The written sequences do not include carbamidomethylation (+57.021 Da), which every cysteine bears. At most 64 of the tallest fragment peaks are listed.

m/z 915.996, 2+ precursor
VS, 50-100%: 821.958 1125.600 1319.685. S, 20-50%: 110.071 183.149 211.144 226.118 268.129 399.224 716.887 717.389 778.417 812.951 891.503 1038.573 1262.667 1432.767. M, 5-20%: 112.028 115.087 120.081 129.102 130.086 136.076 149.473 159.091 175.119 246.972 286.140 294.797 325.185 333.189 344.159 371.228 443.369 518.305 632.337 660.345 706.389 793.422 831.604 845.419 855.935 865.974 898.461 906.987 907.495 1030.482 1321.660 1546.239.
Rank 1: TSPILGHSFLGFQLGTR (firm)
PTMs: none
Formula: C84H131N23O23
Explained intensity: 76%
Cleavages seen: 11 of 16
Measured neutral mass: 1829.977 Da
Explained peaks:
110.071 Imm-H
120.081 Imm-F
175.119 y1
183.149 int. PI-CO
211.144 int. PI
268.129 b3-H2O
286.140 b3
333.189 y3
371.228 a4
399.224 b4
518.305 int. PILGH
660.345 y12++
706.389 b7
716.887 y13++
717.389 y13++ iso1
778.417 y7
793.422 b8
812.951 y15-H2O++
821.958 y15++
891.503 y8
906.987 precursor-H2O++
907.495 precursor-H2O++ iso1
1038.573 y9
1125.600 y10
1262.667 y11
1319.685 y12
1432.767 y13

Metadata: Sample details: organism: Brassica napus; material: rapeseed protein isolate; extract: alkaline extraction, acid precipitation, soluble at pH 7.2, ultrafiltration 3 kDa. Protease: trypsin. Data were collected with HCD fragmentation on Orbitrap Exploris 480.